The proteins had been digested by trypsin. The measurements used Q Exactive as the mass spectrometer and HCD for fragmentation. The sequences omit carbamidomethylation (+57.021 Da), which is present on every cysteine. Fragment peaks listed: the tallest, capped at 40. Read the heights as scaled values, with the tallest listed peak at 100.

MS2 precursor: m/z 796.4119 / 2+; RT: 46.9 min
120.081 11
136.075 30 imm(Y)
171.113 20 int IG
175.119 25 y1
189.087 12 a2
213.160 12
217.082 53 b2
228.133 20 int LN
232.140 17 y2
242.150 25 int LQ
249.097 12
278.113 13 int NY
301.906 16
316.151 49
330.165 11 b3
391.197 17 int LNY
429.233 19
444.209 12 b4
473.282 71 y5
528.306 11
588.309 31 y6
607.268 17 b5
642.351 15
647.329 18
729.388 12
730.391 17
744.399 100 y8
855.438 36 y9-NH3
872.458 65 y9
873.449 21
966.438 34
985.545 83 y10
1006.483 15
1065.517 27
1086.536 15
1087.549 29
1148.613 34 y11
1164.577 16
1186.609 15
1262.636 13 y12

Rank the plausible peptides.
{"TDLNYLQGVDGAIGR": "almost certain, 99%"}

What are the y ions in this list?
y1, y2, y5, y6, y8, y9, y10, y11 and y12.

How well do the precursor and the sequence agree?
Against the calculated m/z of 796.4074, the error is +5.7 ppm.